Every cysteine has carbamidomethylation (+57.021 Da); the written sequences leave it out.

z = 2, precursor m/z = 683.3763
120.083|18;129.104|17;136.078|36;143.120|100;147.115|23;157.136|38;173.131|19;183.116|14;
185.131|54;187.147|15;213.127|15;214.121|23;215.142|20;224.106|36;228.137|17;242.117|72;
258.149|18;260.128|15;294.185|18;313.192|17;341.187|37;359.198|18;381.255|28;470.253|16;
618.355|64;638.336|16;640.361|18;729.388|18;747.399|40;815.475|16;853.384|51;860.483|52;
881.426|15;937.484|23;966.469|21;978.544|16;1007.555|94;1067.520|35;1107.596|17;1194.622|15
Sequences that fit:
1. GTTVFIEPTSVSK: 99%
PTMs: none; Formula: C61H100N14O21; Monoisotopic mass: 1364.7187 Da; Precursor error: +14.1 ppm; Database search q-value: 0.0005
What each peak is:
1007.555  y9+
242.117  b3-H2O+
618.355  y6+
860.483  y8+
747.399  y7+
341.187  b4-H2O+
147.115  y1+
729.388  y7-H2O+
120.083  imm. F
359.198  b4+
129.104  y1-H2O+
260.128  b3+

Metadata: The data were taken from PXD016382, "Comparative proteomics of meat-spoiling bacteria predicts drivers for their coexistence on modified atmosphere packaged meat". The sample: material: bacterial cells; medium: meat simulation medium; time: exponential growth phase. Peptides were generated by digestion with trypsin. Instrument: Q Exactive HF-X; fragmentation: HCD.